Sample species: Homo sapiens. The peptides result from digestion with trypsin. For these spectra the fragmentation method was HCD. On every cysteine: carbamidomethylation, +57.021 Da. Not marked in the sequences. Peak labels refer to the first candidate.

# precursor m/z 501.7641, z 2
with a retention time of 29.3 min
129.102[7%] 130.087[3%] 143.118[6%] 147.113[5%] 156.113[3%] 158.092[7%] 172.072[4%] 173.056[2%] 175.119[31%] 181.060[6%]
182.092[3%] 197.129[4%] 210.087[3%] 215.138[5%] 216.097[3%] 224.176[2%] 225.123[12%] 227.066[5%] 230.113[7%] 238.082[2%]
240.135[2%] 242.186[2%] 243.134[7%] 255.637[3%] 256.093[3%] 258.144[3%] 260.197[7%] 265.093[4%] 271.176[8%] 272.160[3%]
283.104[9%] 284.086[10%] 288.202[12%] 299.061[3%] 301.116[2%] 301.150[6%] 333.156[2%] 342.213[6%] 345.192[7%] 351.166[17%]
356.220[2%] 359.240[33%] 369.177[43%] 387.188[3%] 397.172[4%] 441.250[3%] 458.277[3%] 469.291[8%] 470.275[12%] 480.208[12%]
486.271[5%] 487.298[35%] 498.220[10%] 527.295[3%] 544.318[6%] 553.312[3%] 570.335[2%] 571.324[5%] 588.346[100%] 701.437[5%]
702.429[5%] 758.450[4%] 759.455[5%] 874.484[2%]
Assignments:
- 175.12: y1 +R
- 288.20: y2 +L
- 359.24: y3 +A
- 487.30: y4 +Q
- 588.35: y5 +T
- 758.45: y7 +GI
- 158.09: y1-NH3
- 271.18: y2-NH3
- 342.21: y3-NH3
- 469.29: y4-H2O
- 470.28: y4-NH3
- 570.34: y5-H2O
- 571.32: y5-NH3
- 227.07: b2-H2O
- 284.09: b3-H2O
- 397.17: b4-H2O
- 498.22: b5-H2O
- 173.06: int N[Deamidated]G
- 197.13: int IT-H2O
- 215.14: int IT
- 230.11: int TQ
- 272.16: int GIT
- 301.15: int TQA
- 387.19: int N[Deamidated]GIT
Top candidate: EN[Deamidated]GITQALR - 0.99
Modifications: deamidation on N2
Elemental formula: C41H71N13O16
Theoretical neutral mass: 1001.5142 Da
Error: -0.5 ppm
Source protein: G patch domain-containing protein 4 (GPATCH4, Q5T3I0)
Protein's organism: Homo sapiens